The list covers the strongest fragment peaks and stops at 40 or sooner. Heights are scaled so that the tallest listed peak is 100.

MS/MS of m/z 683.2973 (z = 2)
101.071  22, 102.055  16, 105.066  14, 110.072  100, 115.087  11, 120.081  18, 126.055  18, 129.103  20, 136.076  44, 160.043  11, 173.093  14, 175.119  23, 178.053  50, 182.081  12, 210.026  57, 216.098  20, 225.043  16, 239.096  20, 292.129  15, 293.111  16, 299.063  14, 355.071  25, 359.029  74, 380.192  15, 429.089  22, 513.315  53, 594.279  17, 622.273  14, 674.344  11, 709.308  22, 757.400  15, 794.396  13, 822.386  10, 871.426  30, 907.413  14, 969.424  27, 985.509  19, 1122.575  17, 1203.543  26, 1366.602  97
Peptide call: AEFHHSIM[+15.9949]SQY
Confidence in the match: fairly confident
Could also be: none
Elemental formula: C60H84N16O19S
Calculated monoisotopic mass: 1364.5819 Da
Precursor mass error: -1.4 ppm
Backbone bonds with an ion: 5 of 10
Termini: one end was not made by the enzyme
Fragment ions:
m/z 101.071: immonium Q
m/z 102.055: immonium E
m/z 110.072: immonium H
m/z 120.081: immonium F
m/z 136.076: immonium Y
m/z 173.093: a2
m/z 182.081: y1
m/z 292.129: y2-H2O
m/z 293.111: y2-NH3
m/z 594.279: a5
m/z 622.273: b5
m/z 709.308: b6
m/z 794.396: a7
m/z 822.386: b7
m/z 969.424: b8

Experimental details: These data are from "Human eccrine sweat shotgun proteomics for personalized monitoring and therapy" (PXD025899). Material from Homo sapiens was analysed. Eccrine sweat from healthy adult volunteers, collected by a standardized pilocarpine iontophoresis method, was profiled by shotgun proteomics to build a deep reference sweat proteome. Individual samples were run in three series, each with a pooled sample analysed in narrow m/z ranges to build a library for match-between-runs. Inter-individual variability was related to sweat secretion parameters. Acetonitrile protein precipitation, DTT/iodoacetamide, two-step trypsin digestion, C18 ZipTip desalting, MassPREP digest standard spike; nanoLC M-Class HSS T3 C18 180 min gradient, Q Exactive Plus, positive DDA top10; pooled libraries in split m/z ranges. Sample conditions: material: eccrine sweat; clinical group: healthy. The digestion used trypsin. MS/MS acquired on Q Exactive Plus. Multiply charged fragments may be listed at their singly charged m/z, since the data were charge-deconvoluted.